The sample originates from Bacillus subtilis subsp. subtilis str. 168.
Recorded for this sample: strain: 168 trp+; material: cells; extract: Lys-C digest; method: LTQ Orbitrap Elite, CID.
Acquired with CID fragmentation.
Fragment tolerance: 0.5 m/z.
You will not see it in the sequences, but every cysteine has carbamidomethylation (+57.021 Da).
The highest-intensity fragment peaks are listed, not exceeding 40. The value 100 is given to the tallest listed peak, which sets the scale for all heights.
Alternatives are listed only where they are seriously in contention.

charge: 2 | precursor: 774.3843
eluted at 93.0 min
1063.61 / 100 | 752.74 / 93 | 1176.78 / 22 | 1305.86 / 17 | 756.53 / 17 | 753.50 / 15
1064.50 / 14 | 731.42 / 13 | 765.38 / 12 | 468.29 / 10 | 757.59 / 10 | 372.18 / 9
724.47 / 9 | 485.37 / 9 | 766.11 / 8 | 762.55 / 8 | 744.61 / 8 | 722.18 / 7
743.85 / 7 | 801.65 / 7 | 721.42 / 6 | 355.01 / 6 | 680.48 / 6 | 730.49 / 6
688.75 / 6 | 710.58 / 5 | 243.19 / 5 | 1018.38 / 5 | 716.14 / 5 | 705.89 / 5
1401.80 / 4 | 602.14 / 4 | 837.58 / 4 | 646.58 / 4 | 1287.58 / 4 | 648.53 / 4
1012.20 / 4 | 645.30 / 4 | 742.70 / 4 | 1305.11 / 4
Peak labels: 724.47 y6+; 837.58 y7+; 1063.61 y9+; 1176.78 y10+; 1305.86 y11+; 243.19 b2+; 372.18 b3+; 485.37 b4+; 1401.80 b12+; 468.29 b4-NH3+; 765.38 precursor-H2O++; 1064.50 y9+ isotope
Proposed sequence: AK(+43.01)ELPELDDEFAK
ID confidence: about even, 55%
Not ruled out: (+43.01)-AKELPELDDEFAK - less likely, 35%
Species: Bacillus subtilis | Precursor neutral mass: 1546.754 Da